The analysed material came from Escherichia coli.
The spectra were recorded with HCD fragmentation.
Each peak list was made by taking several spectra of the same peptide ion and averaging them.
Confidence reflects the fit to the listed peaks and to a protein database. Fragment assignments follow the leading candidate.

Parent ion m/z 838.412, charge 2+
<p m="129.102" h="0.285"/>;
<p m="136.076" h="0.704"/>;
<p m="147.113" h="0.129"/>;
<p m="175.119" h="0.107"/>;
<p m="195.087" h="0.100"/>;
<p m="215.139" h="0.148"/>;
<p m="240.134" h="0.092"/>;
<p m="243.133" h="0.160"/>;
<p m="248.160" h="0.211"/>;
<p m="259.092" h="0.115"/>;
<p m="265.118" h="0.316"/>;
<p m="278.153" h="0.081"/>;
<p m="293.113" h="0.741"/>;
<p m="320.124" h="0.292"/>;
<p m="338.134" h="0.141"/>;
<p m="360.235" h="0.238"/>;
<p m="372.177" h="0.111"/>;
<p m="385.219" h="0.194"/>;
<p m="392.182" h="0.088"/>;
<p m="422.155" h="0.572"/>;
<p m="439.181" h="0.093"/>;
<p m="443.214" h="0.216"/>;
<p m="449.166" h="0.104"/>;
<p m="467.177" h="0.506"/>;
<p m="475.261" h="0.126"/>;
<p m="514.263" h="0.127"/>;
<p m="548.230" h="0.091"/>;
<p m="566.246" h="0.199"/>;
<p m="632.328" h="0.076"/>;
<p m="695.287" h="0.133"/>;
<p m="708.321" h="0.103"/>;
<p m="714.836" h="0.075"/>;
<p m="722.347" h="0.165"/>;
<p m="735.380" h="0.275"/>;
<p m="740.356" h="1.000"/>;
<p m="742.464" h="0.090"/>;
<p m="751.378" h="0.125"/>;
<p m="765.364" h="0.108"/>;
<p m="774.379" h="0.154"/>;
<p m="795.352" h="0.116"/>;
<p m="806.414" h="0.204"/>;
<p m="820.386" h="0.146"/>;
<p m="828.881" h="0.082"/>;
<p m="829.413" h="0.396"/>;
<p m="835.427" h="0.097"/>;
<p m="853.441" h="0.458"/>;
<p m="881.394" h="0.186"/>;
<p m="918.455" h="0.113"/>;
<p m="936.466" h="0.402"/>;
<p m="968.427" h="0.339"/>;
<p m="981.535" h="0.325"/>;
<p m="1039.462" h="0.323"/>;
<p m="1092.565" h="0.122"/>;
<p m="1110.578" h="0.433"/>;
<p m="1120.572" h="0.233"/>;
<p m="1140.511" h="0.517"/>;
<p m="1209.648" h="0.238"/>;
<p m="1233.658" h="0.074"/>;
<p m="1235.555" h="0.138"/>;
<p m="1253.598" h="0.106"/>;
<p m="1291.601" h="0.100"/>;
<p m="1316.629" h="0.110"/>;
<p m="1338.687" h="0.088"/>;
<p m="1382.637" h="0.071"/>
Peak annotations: 147.113 = y1 +K | 248.160 = y2 +T | 385.219 = y3 +H | 514.263 = y4 +E | 740.356 = y6 +PE | 853.441 = y7 +L | 981.535 = y8 +K | 1110.578 = y9 +E | 1209.648 = y10 +V | 1338.687 = y11 +E | 751.378 = y12++ +Y | 338.134 = b3 +SSY | 467.177 = b4 +E | 566.246 = b5 +V | 695.287 = b6 +E | 936.466 = b8 +KL | 1291.601 = b11 +PEE | 714.836 = b12++ +H | 765.364 = b13++ +T | 129.102 = y1-H2O | 722.347 = y6-H2O | 835.427 = y7-H2O | 1092.565 = y9-H2O | 320.124 = b3-H2O | 449.166 = b4-H2O | 548.230 = b5-H2O | 918.455 = b8-H2O | 439.181 = a4 | 829.413 = p-H2O++ | 259.092 = internal-EE | 265.118 = internal-YE-CO | 293.113 = internal-YE | 392.182 = internal-YEV | 136.076 = imm Y
Candidate peptides:
1. SSYEVEKLPEEHTK: firm
Modified residues: none; Chemical formula: C73H114N18O27; Explained intensity: 62%; Backbone bonds with an ion: 11 of 13; Source protein: Uncharacterized protein YciW (yciW, P76035); Residues: 214-227; Species: Escherichia coli; Stretches of unproven order: P9-E10